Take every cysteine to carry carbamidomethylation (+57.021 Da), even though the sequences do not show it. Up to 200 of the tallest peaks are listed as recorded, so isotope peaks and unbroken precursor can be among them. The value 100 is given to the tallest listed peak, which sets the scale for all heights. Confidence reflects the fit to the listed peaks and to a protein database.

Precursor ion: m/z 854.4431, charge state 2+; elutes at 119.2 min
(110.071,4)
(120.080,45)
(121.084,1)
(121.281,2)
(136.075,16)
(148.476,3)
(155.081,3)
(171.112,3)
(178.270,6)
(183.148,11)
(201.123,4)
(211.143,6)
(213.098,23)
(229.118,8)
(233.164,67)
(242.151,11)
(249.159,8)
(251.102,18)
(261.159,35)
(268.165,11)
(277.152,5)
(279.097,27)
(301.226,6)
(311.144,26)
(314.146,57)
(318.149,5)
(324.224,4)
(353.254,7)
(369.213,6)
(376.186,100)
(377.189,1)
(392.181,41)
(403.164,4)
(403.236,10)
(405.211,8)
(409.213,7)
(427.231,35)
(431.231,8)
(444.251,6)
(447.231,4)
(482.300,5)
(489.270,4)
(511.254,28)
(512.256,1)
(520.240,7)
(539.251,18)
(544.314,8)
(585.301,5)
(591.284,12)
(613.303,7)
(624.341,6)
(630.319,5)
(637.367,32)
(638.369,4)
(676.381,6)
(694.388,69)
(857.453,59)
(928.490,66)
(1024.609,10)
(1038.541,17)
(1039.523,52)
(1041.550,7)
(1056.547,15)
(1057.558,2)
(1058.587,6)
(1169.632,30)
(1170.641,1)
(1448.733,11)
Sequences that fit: {"FIDYLQAYGPIITGH": "99%"}
Mods: none
Chemical formula: C82H118N18O22
Monoisotopic mass: 1706.8668 Da
Bonds covered: 11 of 14
Neutral mass: 1706.872 Da
Explained peaks: 110.071 -> imm H | 120.080 -> imm F | 121.084 -> imm F isotope | 136.075 -> imm Y | 155.081 -> internal GP | 183.148 -> internal PI-CO | 201.123 -> internal ID-CO | 211.143 -> internal PI | 213.098 -> y2 | 229.118 -> internal ID | 233.164 -> a2 | 242.151 -> internal LQ | 249.159 -> internal YL-CO | 251.102 -> internal DY-CO | 261.159 -> b2 | 268.165 -> internal GPI | 277.152 -> internal YL | 279.097 -> internal DY | 314.146 -> y3 | 376.186 -> b3 | 377.189 -> b3 isotope | 392.181 -> internal IDY | 405.211 -> internal YLQ | 427.231 -> y4 | 431.231 -> internal YGPI | 482.300 -> internal PIITG | 511.254 -> a4 | 512.256 -> a4 isotope | 520.240 -> internal DYLQ | 539.251 -> b4 | 637.367 -> y6 | 638.369 -> y6 isotope | 676.381 -> y7-H2O | 694.388 -> y7 | 857.453 -> y8 | 928.490 -> y9 | 1038.541 -> y10-H2O | 1039.523 -> y10-NH3 | 1056.547 -> y10 | 1057.558 -> y10 isotope | 1169.632 -> y11 | 1170.641 -> y11 isotope

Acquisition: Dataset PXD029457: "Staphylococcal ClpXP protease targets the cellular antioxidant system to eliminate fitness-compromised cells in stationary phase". Sample organism: Staphylococcus aureus. 100 µg protein reduced (DTT), alkylated (iodoacetamide), trypsin digested, C18 cleaned; 500 ng on 50 cm PepMap C18 nanoLC, 155 min gradient; Orbitrap Fusion Lumos DDA, HCD, MS1 120k, MS2 30k. Proteins were cut into peptides with trypsin. Spectra from Orbitrap Fusion Lumos.